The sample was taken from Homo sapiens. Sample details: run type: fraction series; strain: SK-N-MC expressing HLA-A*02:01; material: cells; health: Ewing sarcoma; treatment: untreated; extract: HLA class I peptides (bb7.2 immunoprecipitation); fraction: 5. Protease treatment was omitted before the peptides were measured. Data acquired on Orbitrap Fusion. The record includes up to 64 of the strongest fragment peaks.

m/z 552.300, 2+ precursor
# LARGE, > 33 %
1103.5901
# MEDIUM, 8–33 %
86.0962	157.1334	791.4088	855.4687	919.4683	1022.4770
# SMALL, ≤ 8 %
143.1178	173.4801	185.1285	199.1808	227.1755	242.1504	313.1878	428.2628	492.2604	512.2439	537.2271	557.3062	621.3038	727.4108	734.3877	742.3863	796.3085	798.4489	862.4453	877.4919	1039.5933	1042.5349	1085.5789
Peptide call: ALGAGIERM(ox)GL [99%]
Mods: oxidation on M9 | Bond coverage: 6 of 10 | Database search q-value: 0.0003 | Source protein: Heterogeneous nuclear ribonucleoprotein M (HNRNPM, P52272) | Order not fixed by the main ion series: A1-L2, R8-L11
Ion assignments: 492.2604 is y4, 621.3038 is y5, 734.3877 is y6, 791.4088 is y7, 862.4453 is y8, 919.4683 is y9, 185.1285 is b2, 242.1504 is b3, 313.1878 is b4, 428.2628 is y4-CH4SO, 557.3062 is y5-CH4SO, 727.4108 is y7-CH4SO, 798.4489 is y8-CH4SO, 855.4687 is y9-CH4SO, 157.1334 is a2, 1103.5901 is prec, 86.0962 is L/I immonium